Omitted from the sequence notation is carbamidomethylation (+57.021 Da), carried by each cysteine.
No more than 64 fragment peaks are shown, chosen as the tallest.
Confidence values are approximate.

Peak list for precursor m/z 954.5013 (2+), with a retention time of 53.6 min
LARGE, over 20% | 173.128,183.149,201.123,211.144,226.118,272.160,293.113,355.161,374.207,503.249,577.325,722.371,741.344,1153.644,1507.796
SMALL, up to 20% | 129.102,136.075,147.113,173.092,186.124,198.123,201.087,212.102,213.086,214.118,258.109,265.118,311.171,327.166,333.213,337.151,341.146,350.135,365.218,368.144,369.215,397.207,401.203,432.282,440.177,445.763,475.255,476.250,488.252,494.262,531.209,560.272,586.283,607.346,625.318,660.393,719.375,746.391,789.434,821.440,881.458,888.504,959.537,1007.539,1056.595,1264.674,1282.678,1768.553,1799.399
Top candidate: TVAEPQEPPAVELDVSVK
Estimated confidence: 0.99
Formula: C84H138N20O30; Calculated monoisotopic mass: 1906.9888 Da; Protein match: Titin (TTN, Q8WZ42); Protein's organism: Homo sapiens; Residues the ladder does not order: T1-V2, P5-Q6, L13-D14, S16-V17
Peaks accounted for:
- 129.10: y1-H2O
- 147.11: y1
- 173.13: a2
- 201.12: b2
- 272.16: b3
- 333.21: y3
- 337.15: int EPQ-H2O
- 355.16: int EPQ
- 365.22: int PPAV
- 397.21: int VAEP
- 401.20: b4
- 432.28: y4
- 494.26: int PPAVE
- 577.33: y11 2+
- 607.35: int PPAVEL
- 625.32: int PAVELD
- 660.39: y6
- 789.43: y7
- 888.50: y8
- 959.54: y9
- 1056.60: y10
- 1153.64: y11
- 1264.67: y12-H2O
- 1282.68: y12
- 1507.80: y14

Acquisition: Origin (species): Homo sapiens. The sample: clinical group: histologically normal; time: adult; material: heart; extract: basic reversed-phase peptide fractionation; method: basic reversed-phase fractionation, LTQ Orbitrap Elite; fraction: 19. Fragmentation technique: HCD.